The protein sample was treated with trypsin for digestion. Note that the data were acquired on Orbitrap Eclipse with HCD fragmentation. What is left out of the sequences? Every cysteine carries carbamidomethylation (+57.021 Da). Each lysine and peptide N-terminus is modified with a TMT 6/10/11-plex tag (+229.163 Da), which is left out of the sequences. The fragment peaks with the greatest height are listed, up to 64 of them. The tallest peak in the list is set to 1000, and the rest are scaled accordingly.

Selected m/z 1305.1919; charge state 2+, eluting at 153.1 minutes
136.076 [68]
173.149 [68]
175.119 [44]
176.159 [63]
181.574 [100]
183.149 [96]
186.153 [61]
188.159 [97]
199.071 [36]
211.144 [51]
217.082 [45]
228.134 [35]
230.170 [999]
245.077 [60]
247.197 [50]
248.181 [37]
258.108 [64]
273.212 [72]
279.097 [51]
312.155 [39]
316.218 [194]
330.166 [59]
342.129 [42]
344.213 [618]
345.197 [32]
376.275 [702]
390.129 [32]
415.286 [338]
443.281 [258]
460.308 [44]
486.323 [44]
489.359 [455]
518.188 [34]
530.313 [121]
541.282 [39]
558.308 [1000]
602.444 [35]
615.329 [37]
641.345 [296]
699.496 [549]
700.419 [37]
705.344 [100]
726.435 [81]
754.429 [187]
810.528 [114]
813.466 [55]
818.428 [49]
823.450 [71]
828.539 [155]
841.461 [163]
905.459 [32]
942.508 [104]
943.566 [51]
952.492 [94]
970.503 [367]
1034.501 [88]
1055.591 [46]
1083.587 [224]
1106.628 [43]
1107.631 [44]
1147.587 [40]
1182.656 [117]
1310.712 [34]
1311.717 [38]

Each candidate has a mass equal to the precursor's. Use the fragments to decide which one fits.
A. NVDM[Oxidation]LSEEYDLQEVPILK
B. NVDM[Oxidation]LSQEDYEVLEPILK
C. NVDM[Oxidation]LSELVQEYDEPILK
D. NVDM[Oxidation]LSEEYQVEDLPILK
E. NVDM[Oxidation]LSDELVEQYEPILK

Best fit: C
b and y ions matched in the spectrum: 11 for A, 11 for B, 15 for C, 11 for D and 11 for E.

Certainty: 0.99
Peak labels:
558.308 → b3
230.170 → tag ion
376.275 → y1
344.213 → b1
699.496 → y4
489.359 → y2
970.503 → b7-CH4SO
415.286 → a2
641.345 → b4-CH4SO
443.281 → b2
1083.587 → b8-CH4SO
316.218 → a1
754.429 → b5-CH4SO
841.461 → b6-CH4SO
828.539 → y5
530.313 → a3
1182.656 → b9-CH4SO
810.528 → y5-H2O
705.344 → b4
183.149 → PI-CO internal
1034.501 → b7
136.076 → immonium Y
258.108 → QE internal
245.077 → DE internal
330.166 → LSE internal
279.097 → YD internal
943.566 → y6
211.144 → PI internal
818.428 → b5
217.082 → SE internal
1107.631 → y7 isotope
1106.628 → y7
342.129 → DEP internal
1147.587 → b8
312.155 → LSE-H2O internal
541.282 → b3-NH3
1311.717 → b10-CH4SO isotope
199.071 → SE-H2O internal
602.444 → y3
228.134 → VQ internal
1310.712 → b10-CH4SO
905.459 → b6